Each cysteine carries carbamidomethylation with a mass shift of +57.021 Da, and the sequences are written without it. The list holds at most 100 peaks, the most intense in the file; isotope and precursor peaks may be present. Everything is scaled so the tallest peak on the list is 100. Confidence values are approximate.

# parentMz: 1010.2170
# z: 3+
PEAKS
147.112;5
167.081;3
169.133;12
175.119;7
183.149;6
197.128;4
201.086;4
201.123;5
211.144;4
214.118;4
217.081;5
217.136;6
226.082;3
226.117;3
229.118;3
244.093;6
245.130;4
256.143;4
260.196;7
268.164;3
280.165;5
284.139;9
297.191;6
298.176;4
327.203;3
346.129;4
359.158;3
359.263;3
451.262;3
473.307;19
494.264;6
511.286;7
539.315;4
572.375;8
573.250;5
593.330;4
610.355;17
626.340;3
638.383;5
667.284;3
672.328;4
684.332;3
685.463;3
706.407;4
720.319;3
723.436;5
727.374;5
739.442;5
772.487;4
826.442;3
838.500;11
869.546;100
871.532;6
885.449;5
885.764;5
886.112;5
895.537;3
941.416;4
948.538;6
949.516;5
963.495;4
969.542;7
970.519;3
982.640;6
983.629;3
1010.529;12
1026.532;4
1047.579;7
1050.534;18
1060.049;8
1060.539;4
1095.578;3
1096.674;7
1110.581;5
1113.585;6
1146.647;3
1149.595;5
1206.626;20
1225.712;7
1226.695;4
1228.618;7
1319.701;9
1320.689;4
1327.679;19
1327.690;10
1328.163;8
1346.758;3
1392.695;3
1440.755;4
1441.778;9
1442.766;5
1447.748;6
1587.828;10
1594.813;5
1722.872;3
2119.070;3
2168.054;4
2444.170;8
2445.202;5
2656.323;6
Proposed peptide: VPAKLESLMGSVDLFSEENIPSLVNVLK - 99%
Formula: C136H226N32O43S
Mass error: +3.0 ppm
Cleavages seen: 20 of 27
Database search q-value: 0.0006
Protein match: Myb-binding protein 1A isoform X3 (Mybbp1a, A0A9J7GDD4)
Annotation: 869.546 = y8, 473.307 = y4, 610.355 = internal-PSLVNV, 169.133 = a2, 838.500 = b8, 1327.690 = b13, 1587.828 = b15, 1441.778 = y13, 572.375 = y5, 511.286 = internal-PSLVN, 260.196 = y2, 969.542 = b9, 1096.674 = y10, 1225.712 = y11, 982.640 = y9, 297.191 = internal-PAK, 1113.585 = b11, 638.383 = b6, 280.165 = internal-IPS-H2O, 147.112 = y1, 949.516 = y17-H2O++, 1440.755 = b14, 197.128 = b2, 298.176 = internal-IPS, 539.315 = internal-PAKLE, 772.487 = y7, 327.203 = internal-LVN, 1095.578 = b11-H2O, 359.158 = internal-GSVD, 268.164 = b3, 359.263 = y3, 685.463 = y6

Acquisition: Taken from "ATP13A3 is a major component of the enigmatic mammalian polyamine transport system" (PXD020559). The sample under study is from Cricetulus griseus. Sample conditions: strain: CHO cells; material: cells; extract: membrane fraction. The proteins underwent trypsin digestion. Measured on Q Exactive HF. Multiply charged fragments may be listed at their singly charged m/z, since the data were charge-deconvoluted.